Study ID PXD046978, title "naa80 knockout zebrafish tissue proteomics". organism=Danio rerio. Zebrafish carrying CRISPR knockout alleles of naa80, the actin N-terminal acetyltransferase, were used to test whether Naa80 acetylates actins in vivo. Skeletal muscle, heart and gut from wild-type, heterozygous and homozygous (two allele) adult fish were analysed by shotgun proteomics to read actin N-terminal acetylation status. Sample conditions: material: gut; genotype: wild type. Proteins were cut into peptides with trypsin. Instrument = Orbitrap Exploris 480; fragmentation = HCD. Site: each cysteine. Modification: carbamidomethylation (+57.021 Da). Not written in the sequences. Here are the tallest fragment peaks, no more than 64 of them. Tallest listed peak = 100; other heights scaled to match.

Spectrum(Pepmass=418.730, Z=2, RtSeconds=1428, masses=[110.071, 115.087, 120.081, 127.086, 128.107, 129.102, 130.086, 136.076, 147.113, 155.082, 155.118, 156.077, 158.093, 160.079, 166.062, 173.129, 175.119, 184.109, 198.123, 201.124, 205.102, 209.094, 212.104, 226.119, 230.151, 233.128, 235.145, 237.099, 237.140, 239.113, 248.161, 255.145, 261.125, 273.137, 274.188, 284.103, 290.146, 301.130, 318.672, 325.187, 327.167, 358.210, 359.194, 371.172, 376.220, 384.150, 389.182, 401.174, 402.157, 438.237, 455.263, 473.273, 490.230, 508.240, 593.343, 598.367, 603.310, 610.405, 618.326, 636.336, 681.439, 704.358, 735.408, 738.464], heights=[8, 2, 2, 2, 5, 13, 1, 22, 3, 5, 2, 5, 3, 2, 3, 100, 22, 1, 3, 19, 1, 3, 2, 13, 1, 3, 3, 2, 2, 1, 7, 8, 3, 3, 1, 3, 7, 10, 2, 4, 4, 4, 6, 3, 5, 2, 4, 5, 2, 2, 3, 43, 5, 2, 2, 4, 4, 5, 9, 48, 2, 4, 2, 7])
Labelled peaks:
- 147.113: y1 +K
- 248.161: y2 +T
- 376.220: y3 +Q
- 473.273: y4 +P
- 237.140: y4^2
- 636.336: y5 +Y
- 318.672: y5^2
- 735.408: y6 +V
- 201.124: b2 +TV
- 129.102: y1-H2O
- 130.086: y1-NH3
- 230.151: y2-H2O
- 358.210: y3-H2O
- 359.194: y3-NH3
- 455.263: y4-H2O
- 618.326: y5-H2O
- 173.129: a2
- 198.123: PQ-CO internal
- 226.119: PQ internal
- 233.128: YP-CO internal
- 261.125: YP internal
- 327.167: PQT internal
- 389.182: YPQ internal
- 490.230: YPQT internal
- 136.076: Imm-Y
Match: TVYPQTK, probability 99%
Molecular formula: C38H61N9O12
Explained intensity: 68%
Stretches of unproven order: none